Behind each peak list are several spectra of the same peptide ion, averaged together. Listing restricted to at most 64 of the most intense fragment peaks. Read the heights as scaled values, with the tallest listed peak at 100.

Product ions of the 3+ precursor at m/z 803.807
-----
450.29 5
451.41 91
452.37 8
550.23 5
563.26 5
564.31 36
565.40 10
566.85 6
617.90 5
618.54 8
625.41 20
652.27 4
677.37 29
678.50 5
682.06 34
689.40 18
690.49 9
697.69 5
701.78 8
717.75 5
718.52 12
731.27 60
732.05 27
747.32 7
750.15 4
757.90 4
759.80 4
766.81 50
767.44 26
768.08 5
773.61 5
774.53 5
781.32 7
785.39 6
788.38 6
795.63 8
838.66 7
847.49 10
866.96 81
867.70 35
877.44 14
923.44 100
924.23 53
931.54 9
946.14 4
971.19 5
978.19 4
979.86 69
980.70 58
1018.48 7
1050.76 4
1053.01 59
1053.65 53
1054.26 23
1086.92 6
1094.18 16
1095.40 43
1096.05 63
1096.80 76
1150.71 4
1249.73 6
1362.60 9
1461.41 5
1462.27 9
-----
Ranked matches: {"[+304.2054]-EVGDGTTSVVIVAAELLK[+304.2054]": "99%"}
PTMs: an iTRAQ 8-plex tag on the N-terminus and an iTRAQ 8-plex tag on K18 | Molecular formula: C93[13C]14H185N25[15N]2O34 | Intensity explained: 47% | Bond coverage: 7 of 17 | From protein: T-complex protein 1 subunit alpha (CCT1, P28769) | Residues the ladder does not order: E1-V10, A14-E15
Marked peaks: 451.41 = y1 | 564.31 = y2 | 677.37 = y3 | 877.44 = y5 | 1249.73 = b10 | 625.41 = b10++ | 1362.60 = b11 | 682.06 = b11++ | 731.27 = b12++ | 766.81 = b13++ | 866.96 = b15++ | 923.44 = b16++ | 979.86 = b17++ | 788.38 = y4-H2O | 931.54 = y6-NH3 | 566.85 = b9-H2O++ | 757.90 = b13-H2O++ | 971.19 = b17-H2O++ | 452.37 = y1 iso1 | 565.40 = y2 iso1 | 678.50 = y3 iso1

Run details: The sample was prepared from Arabidopsis thaliana. The technique used to fragment the peptides was CID. Expect fragment mass errors of up to 0.5 m/z.